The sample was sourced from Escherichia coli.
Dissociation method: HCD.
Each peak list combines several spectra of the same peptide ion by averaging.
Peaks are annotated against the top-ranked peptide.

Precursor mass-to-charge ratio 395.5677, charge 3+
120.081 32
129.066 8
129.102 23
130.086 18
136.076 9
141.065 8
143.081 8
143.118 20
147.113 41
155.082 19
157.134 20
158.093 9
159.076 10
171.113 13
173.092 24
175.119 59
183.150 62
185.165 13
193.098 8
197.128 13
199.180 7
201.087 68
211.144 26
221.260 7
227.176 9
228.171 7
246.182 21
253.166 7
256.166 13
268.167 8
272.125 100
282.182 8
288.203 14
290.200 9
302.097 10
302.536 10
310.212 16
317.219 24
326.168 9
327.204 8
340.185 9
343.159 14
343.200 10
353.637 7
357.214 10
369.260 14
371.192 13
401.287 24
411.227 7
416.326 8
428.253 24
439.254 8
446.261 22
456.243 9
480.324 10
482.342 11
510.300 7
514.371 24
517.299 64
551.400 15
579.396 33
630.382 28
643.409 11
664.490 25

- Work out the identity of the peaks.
  147.113  y1 +K
246.182  y2 +V
317.219  y3 +A
446.261  y4 +E
517.299  y5 +A
630.382  y6 +I
201.087  b2 +AE
272.125  b3 +A
456.243  b5 +LA
129.102  y1-H2O
130.086  y1-NH3
228.171  y2-H2O
428.253  y4-H2O
173.092  a2
256.166  internal-ALA
371.192  internal-AEAV

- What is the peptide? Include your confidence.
  AEALAVIAEAVK (99%)